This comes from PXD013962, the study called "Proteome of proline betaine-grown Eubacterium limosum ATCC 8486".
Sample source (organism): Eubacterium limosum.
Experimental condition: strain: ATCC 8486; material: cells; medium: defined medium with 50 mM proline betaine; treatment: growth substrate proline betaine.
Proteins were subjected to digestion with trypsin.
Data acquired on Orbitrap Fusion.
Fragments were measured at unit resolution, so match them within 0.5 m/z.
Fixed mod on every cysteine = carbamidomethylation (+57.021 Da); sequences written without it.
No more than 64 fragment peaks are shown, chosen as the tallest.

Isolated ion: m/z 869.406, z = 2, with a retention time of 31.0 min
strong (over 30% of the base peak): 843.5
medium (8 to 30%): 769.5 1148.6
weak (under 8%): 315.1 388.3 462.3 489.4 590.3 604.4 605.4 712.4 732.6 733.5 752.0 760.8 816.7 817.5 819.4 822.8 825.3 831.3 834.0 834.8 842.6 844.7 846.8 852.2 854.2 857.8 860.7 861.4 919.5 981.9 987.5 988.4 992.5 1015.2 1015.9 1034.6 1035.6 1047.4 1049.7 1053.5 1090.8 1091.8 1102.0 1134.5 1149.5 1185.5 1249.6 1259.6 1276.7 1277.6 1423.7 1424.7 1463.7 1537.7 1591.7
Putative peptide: SINFQNDWEDTLQK
Chance of being right: 0.99
Alternatives: none found
Modified residues: none | Formula: C76H112N20O27 | Monoisotopic mass: 1736.8006 Da | Intensity explained: 31% | Cleavages seen: 11 of 13 | Species: Eubacterium limosum | Order not shown by the fragments: S1-I2, L12-Q13
Assignments: 388.3 y(3), 489.4 y(4), 604.4 y(5), 605.4 y(5) iso1, 733.5 y(6), 769.5 y(12)++, 819.4 b(7), 860.7 precursor-H2O++, 919.5 y(7), 1034.6 y(8), 1035.6 y(8) iso1, 1134.5 b(9), 1148.6 y(9), 1149.5 y(9) iso1, 1249.6 b(10), 1276.7 y(10), 1277.6 y(10) iso1, 1423.7 y(11), 1424.7 y(11) iso1, 1591.7 b(13)